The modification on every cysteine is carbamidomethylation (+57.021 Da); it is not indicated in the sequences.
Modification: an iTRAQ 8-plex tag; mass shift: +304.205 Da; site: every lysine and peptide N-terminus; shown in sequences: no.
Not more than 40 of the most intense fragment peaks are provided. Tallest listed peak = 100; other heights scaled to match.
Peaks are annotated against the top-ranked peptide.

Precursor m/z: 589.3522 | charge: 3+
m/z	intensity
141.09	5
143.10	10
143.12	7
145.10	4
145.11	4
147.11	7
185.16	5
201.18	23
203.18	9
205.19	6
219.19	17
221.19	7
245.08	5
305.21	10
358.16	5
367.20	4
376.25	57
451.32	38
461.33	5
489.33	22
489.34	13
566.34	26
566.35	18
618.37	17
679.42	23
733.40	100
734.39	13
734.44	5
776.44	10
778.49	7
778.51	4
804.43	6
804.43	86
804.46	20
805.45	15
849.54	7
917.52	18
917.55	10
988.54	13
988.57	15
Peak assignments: 451.32 y1 +K | 566.34 y2 +D | 679.42 y3 +L | 778.49 y4 +V | 849.54 y5 +A | 376.25 b1 +A | 489.33 b2 +L | 618.37 b3 +E | 733.40 b4 +D | 804.43 b5 +A | 917.52 b6 +I | 988.57 b7 +A | 461.33 a2 | 776.44 a5 | 245.08 int. ED | 305.21 intact tag
Putative IDs:
1. ALEDAIAVLDK	confident, 99%
Modifications: only the fixed ones | Formula: C65[13C]14H136N18[15N]2O24 | Error: -5.6 ppm | Share of listed intensity explained: 66% | Neutral mass: 1765.035 Da | Residues whose order the peaks leave open: none

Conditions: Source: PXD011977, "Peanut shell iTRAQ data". Taxon: Arachis hypogaea. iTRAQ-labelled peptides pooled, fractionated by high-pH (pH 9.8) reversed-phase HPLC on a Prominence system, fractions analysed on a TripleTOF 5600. Conditions of this sample: run type: fraction series; material: shell; extract: high-pH reversed-phase peptide fraction; itraq channels: mixed treatment conditions. Digestion of the proteins employed trypsin. Recorded on TripleTOF 5600.